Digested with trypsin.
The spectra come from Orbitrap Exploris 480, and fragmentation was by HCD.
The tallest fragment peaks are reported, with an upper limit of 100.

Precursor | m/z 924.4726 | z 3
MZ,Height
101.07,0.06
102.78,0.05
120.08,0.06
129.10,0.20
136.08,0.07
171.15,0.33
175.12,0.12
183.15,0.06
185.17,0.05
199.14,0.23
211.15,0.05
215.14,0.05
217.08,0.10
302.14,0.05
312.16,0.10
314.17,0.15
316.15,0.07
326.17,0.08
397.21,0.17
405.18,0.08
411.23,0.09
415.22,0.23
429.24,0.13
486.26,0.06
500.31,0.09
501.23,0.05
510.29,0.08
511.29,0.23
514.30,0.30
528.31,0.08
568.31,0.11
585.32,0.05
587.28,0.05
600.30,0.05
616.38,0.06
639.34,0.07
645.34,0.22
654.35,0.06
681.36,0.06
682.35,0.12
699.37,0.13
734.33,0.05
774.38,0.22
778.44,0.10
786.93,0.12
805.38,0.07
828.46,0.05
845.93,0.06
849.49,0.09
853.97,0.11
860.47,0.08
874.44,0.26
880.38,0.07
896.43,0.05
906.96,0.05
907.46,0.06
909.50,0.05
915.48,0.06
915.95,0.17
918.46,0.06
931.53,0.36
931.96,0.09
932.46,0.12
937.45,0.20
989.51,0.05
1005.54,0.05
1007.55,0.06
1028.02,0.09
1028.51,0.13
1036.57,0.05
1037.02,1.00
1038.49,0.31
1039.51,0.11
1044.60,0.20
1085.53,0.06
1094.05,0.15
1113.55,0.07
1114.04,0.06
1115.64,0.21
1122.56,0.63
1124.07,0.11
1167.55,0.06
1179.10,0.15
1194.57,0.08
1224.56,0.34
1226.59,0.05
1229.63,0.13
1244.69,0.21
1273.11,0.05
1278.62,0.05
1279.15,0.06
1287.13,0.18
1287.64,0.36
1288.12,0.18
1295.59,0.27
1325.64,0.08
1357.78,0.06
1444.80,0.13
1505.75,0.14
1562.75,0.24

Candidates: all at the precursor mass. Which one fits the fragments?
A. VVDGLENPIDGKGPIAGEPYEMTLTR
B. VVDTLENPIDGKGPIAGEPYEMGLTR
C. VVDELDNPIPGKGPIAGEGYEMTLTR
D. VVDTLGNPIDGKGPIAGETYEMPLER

D, which is VVDTLGNPIDGKGPIAGETYEMPLER.

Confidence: 0.99
Marked peaks:
- y1+, 175.12
- y4+, 514.30
- y5+, 645.34
- y6+, 774.38
- y7+, 937.45
- y8+, 1038.49
- y9+, 1167.55
- y10+, 1224.56
- y11+, 1295.59
- y13+, 1505.75
- y14+, 1562.75
- y15++, 845.93
- y16++, 874.44
- y17++, 931.96
- y19++, 1037.02
- y20++, 1094.05
- y21++, 1122.56
- y22++, 1179.10
- y23++, 1229.63
- y24++, 1287.13
- b2+, 199.14
- b3+, 314.17
- b4+, 415.22
- b5+, 528.31
- b6+, 585.32
- b7+, 699.37
- b9+, 909.50
- b14++, 682.35
- y19-H2O++, 1028.02
- y19-NH3++, 1028.51
- y20-NH3++, 1085.53
- y21-H2O++, 1113.55
- y21-NH3++, 1114.04
- y24-NH3++, 1278.62
- b4-H2O+, 397.21
- b5-H2O+, 510.29
- b7-H2O+, 681.36
- a2+, 171.15
- a5+, 500.31
- parent-H2O+++, 918.46
- internal PI-CO, 183.15
- internal PI, 211.15
- internal TL, 215.14
- internal DT, 217.08
- internal VDT, 316.15
- internal PID, 326.17
- internal VDTL, 429.24
- internal PIDGK, 511.29
- internal PIDGKG, 568.31
- immonium Y, 136.08
- y17++ isotope, 932.46